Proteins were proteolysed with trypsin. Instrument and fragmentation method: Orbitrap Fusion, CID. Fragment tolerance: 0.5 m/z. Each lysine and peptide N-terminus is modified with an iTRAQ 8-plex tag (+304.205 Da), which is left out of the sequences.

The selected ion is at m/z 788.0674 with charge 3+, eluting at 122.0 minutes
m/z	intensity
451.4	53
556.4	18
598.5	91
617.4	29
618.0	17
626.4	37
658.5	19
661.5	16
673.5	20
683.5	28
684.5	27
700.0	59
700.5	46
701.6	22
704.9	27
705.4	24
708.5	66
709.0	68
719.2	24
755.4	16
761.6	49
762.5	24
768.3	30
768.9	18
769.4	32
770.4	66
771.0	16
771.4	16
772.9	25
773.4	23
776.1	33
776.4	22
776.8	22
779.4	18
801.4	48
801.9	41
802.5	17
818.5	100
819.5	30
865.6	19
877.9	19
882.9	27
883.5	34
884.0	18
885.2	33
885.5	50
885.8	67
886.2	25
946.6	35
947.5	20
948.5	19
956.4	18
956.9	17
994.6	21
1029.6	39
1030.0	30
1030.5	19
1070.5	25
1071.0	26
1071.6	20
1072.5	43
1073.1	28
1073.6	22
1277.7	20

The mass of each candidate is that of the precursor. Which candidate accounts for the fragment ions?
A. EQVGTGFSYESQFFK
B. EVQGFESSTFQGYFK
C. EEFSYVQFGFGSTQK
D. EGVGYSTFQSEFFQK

Best fit: B

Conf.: firm
Fragment ions:
y4: 818.5
y2: 598.5
b10^2+: 709.0
b10-18^2+: 700.0
y1: 451.4
y3: 761.6
b12^2+: 801.4
b9-18^2+: 626.4
y5: 946.6
y4 isotope: 819.5
b13^2+: 882.9
b11^2+: 772.9
y3 isotope: 762.5
b6: 994.6
y5 isotope: 947.5
b5: 865.6
b3: 661.5